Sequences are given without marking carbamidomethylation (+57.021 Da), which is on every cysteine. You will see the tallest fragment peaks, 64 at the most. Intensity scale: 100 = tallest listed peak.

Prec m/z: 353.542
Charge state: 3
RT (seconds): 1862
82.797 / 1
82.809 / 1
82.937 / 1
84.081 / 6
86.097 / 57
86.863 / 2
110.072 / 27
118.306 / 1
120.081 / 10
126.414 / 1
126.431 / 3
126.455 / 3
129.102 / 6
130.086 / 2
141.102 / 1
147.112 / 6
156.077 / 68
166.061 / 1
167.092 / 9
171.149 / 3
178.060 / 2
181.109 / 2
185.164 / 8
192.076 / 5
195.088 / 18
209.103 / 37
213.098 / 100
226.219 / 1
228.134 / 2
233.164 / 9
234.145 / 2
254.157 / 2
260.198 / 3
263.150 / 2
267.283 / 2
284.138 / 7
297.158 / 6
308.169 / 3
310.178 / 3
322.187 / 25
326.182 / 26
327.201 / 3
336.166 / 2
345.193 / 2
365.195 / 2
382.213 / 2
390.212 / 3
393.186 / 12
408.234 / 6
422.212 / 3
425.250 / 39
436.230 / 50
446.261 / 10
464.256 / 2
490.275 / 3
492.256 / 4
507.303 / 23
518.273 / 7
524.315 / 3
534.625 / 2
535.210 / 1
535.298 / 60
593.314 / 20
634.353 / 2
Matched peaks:
ion	m/z
y2	213.098
y1	156.077
b5	535.298
L/I immonium	86.097
b4	436.230
y4	425.250
b2	209.103
H immonium	110.072
y3	326.182
b3	322.187
a5	507.303
y2-H2O	195.088
b5-NH3	518.273
a4	408.234
y3-H2O	308.169
y5	524.315
internal-INV	327.201
internal-IN	228.134
internal-HIN	365.195
a2	181.109
Possible sequences:
1) AHINVVVIGH | 99%
Mods: none | Formula: C48H79N15O12 | Calculated mass: 1057.6033 Da | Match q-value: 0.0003 | From protein: Elongation factor 1-alpha (TEF, Q09069) | Location: 7-16 | Taxon: Sordaria macrospora

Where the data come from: Organism: Sordaria macrospora. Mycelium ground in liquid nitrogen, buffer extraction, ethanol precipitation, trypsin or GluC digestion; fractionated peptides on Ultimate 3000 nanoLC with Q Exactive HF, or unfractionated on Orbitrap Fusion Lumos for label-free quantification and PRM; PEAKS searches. Recorded for this sample: strain: R19027 (wild type); genotype: wild type; genome: PRJNA391581; material: mycelium; time: 7 days; medium: BMM liquid medium; method: trypsin digestion, pH 8. Proteins were cut into peptides with trypsin.